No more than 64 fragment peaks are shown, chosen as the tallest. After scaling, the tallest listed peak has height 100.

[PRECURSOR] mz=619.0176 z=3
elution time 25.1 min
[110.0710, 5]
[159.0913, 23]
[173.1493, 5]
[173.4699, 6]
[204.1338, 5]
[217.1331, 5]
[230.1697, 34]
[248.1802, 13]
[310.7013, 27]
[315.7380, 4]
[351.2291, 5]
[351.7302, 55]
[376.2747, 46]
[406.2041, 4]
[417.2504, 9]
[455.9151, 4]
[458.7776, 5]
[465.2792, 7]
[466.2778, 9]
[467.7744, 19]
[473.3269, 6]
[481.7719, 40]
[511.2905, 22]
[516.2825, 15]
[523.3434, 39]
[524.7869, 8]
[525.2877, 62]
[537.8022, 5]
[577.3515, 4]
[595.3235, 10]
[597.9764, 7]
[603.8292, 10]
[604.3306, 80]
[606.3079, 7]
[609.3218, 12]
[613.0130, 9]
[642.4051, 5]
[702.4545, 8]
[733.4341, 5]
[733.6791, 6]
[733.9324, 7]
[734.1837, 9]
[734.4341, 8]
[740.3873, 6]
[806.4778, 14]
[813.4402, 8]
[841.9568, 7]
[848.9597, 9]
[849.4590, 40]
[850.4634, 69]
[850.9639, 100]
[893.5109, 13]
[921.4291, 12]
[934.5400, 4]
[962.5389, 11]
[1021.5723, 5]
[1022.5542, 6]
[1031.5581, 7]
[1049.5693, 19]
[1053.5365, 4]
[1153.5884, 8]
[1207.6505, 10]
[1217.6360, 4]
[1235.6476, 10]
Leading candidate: (tmt)-K(tmt)DMESWPFK(tmt) [high]
PTMs: a TMT 6/10/11-plex tag on the N-terminus, a TMT 6/10/11-plex tag on K1 and a TMT 6/10/11-plex tag on K9 | Chemical formula: C78[13C]12H138N15[15N]3O21S | Backbone bonds with an ion: 7 of 8 | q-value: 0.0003 | Protein match: Ribosome-associated molecular chaperone SSB1 (SSB1, G0SCU5) | Measured neutral mass: 1854.031 Da
Ions assigned:
| m/z | ion |
|---|---|
| 159.0913 | imm. W |
| 230.1697 | tag ion |
| 310.7013 | y3(2+) |
| 351.7302 | b2(2+) |
| 376.2747 | y1 |
| 417.2504 | b3(2+) |
| 481.7719 | b4(2+) |
| 516.2825 | b5-H2O(2+) |
| 523.3434 | y2 |
| 525.2877 | b5(2+) |
| 609.3218 | b6-H2O(2+) |
| 613.0130 | parent-H2O(3+) |
| 702.4545 | b2 |
| 740.3873 | b8(2+) |
| 806.4778 | y4 |
| 893.5109 | y5 |
| 934.5400 | a4 |
| 962.5389 | b4 |
| 1021.5723 | a5 |
| 1022.5542 | y6 |
| 1031.5581 | b5-H2O |
| 1049.5693 | b5 |
| 1153.5884 | y7 |
| 1207.6505 | a6 |
| 1217.6360 | b6-H2O |
| 1235.6476 | b6 |

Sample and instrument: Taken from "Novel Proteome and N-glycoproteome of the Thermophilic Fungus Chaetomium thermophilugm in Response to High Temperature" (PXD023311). The sample originates from Thermochaetoides thermophila. Sample conditions: strain: CGMCC 3.17990; material: mycelium; medium: CCM medium; time: 3 days growth; temperature: 30, 50 and 55 °C mixed in one TMT set; fraction: 13. enzyme=trypsin. Mass spectrometer: Q Exactive Plus. Fragmentation method: HCD.